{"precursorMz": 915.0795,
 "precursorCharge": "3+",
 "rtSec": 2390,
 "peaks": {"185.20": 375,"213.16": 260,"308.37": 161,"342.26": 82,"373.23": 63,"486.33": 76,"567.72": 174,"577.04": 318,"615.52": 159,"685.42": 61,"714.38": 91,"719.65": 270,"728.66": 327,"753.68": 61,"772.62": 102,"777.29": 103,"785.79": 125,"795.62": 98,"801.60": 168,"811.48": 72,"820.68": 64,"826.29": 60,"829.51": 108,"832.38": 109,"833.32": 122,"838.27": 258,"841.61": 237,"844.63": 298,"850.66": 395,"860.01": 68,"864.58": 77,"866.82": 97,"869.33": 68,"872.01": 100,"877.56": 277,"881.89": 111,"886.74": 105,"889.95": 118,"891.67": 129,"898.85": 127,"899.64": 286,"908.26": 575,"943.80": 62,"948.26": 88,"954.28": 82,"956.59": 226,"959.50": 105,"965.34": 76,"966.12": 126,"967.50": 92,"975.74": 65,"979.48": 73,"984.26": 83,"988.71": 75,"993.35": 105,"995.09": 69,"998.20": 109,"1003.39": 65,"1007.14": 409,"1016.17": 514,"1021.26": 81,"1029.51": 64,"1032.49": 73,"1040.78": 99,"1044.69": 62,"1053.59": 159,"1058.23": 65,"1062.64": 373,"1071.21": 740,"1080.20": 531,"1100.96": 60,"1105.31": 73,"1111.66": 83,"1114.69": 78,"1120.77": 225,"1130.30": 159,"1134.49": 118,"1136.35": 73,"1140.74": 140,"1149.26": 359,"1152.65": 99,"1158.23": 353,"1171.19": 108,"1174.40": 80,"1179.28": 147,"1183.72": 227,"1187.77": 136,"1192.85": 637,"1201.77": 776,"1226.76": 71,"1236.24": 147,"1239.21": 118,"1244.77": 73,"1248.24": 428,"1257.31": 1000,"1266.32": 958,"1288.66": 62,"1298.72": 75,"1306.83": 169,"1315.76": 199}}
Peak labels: y22++ (1266.32) | y21++ (1201.77) | y15++ (908.26) | y18++ (1080.20) | y17++ (1016.17) | b19++ or y17-H2O++ (1007.14) | y14++ (850.66) | a2 (185.20) | y20++ (1158.23) | y12++ (728.66) | y9++ (577.04) | y22+++ (844.63) | y23+++ (877.56) | b2 (213.16) | y23++ (1315.76) | y6 or y21+++ (801.60) | y4++ (308.37) | y4 (615.52) | y13++ (785.79) | y20+++ (772.62) | y9 (1152.65) | b3 (342.26) | y16++ (965.34) | b5 (486.33) | b12 (1288.66)
Putative peptide: IVESGVQTDDEDSTDMGYADRRQR
Conf.: 0.99
Formula: C109H175N35O46S
Calculated mass: 2742.2151 Da
Mass error: +0.6 ppm
Share of listed intensity explained: 41%
Backbone bonds with an ion: 14 of 23
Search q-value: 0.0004
Organism: Pogona vitticeps
Stretches of unproven order: S13-D15, M16-D20, R21-R24

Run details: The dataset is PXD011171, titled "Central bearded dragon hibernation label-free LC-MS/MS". Organism(s): Pogona vitticeps. enzyme=trypsin. Spectra were acquired on Orbitrap Fusion Lumos. Fragment m/z values are accurate only to about 0.5.